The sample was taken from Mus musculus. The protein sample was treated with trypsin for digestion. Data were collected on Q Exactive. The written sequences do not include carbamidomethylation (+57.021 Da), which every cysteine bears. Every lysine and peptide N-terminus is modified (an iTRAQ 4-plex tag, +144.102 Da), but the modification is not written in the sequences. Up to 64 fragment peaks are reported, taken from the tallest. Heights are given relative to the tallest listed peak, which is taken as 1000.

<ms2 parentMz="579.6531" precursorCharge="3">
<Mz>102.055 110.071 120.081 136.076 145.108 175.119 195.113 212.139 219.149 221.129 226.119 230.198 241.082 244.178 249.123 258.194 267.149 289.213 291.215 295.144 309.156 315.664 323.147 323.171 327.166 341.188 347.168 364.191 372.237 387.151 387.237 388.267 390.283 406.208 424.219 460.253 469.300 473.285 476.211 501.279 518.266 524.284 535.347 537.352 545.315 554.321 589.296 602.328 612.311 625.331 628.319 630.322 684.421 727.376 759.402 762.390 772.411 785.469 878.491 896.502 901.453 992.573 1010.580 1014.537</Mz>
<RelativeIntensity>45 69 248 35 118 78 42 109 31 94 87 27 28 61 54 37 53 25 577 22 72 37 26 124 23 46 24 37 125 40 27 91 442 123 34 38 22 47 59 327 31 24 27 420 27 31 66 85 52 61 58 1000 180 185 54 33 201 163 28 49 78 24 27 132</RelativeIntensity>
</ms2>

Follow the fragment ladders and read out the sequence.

The uncharged mass of the precursor at m/z 579.6531 (3+) is 1735.937 Da.

y-ion series, C-terminus onward, starting at 19.018 (water plus a proton):
y1 291.215: +272.197 = K(+144.10)
y2 390.283: +99.068 = V
y3 537.352: +147.069 = F
y4 684.421: +147.069 = F
y5 785.469: +101.048 = T
y7 1010.580: +225.111 = a gap that fits P + Q (order open)
Subtract the last y ion from the whole peptide (MH+): 726.36 = unidentified residues

From a start of one proton (1.007), the b ions read from the N-terminal end:
b1 244.178: +243.171 = V with the terminal +144.10
b2 372.237: +128.059 = Q
b3 501.279: +129.042 = E
b4 630.322: +129.043 = E
b5 727.376: +97.054 = P

These singly charged ions give only part of the sequence: VQEEP<gap 225.111>TFFVK.

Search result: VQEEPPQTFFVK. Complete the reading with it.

225.111 = PQ (calculated 225.111)
Total: 1735.939 Da calculated, 1735.937 Da from the precursor.

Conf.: confident, 99%
Peak labels: 102.055: immonium E; 120.081: immonium F; 145.108: whole tag; 195.113: internal-PP; 221.129: internal-TF-CO; 226.119: internal-PQ; 244.178: b1; 249.123: internal-TF; 267.149: internal-FF-CO; 291.215: y1; 295.144: internal-FF; 309.156: internal-PQT-H2O; 323.171: internal-PPQ; 327.166: internal-PQT; 372.237: b2; 387.151: internal-QEE; 390.283: y2; 424.219: internal-PPQT; 473.285: a3; 501.279: b3; 537.352: y3; 545.315: y8-H2O(2+); 554.321: y8(2+); 602.328: a4; 612.311: b4-H2O; 630.322: b4; 684.421: y4; 727.376: b5; 785.469: y5; 896.502: y6-NH3; 992.573: y7-H2O; 1010.580: y7